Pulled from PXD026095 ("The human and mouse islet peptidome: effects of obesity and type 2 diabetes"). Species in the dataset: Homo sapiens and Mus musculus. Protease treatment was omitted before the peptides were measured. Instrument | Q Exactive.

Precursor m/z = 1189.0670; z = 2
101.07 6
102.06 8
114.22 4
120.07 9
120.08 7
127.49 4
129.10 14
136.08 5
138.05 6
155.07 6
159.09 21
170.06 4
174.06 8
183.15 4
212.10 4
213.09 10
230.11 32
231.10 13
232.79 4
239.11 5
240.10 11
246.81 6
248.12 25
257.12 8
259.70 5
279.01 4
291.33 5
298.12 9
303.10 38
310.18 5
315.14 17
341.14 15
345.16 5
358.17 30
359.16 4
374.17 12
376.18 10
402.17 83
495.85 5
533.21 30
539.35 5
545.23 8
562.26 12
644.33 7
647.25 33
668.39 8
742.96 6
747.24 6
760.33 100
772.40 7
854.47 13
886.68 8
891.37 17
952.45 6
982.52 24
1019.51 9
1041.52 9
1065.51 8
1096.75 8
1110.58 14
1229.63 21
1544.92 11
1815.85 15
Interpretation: (+42.01)-MEVMNLMEQPIKVTEWQQT (0.99)
Modified residues: acetylation on the N-terminus; Molecular formula: C103H165N25O33S3; Calculated mass: 2376.1164 Da; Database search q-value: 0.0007; Protein's organism: Homo sapiens; Order not shown by the fragments: E8-Q9, P10-I11, K12-E15
Fragment matches: 101.07 imm Q | 102.06 y1-H2O | 120.07 y1 | 159.09 imm W | 174.06 b1 | 230.11 y2-H2O | 231.10 y2-NH3 | 248.12 y2 | 257.12 QQ internal | 303.10 b2 | 315.14 WQ internal | 345.16 VMN internal | 358.17 y3-H2O | 374.17 a3 | 376.18 y3 | 402.17 b3 | 533.21 b4 | 539.35 PIKVT internal | 545.23 y4-NH3 | 562.26 y4 | 647.25 b5 | 668.39 PIKVTE internal | 760.33 b6 | 891.37 b7 | 1019.51 y8 | 1065.51 b17++ | 1229.63 y10 | 1815.85 b15